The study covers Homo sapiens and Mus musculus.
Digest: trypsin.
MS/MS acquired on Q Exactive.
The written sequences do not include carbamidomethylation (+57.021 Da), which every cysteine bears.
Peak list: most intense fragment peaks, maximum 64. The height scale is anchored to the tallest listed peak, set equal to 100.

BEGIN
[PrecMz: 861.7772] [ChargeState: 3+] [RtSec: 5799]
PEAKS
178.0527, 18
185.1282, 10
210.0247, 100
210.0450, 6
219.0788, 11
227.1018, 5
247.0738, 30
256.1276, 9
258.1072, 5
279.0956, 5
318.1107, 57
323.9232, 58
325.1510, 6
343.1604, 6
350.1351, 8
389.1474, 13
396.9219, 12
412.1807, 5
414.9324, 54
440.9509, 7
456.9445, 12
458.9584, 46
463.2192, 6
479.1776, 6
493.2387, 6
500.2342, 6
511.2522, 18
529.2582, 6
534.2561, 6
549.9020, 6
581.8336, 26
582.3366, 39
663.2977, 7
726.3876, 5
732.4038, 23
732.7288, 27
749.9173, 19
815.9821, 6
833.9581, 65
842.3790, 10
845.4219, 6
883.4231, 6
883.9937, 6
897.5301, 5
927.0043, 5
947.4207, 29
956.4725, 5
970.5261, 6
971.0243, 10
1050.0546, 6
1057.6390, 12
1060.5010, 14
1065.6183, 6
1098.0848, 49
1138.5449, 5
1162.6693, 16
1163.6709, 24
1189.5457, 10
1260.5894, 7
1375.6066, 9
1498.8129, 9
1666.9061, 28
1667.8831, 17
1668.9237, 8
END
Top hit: DMAAPGTSSVPAPTAGN(+0.98)AEKLEIAKR, 0.80 / none of these, 0.20
Peak labels: {"833.9581": "y16^2+", "318.1107": "b3", "1098.0848": "y22^2+", "247.0738": "b2", "1666.9061": "y16", "749.9173": "y14^2+", "389.1474": "b4", "1057.6390": "y9", "219.0788": "a2", "971.0243": "y19^2+ iso1", "256.1276": "internal-PGT", "1498.8129": "y14", "970.5261": "y19^2+", "529.2582": "internal-PGTSSV", "343.1604": "internal-PGTS", "927.0043": "y18^2+"}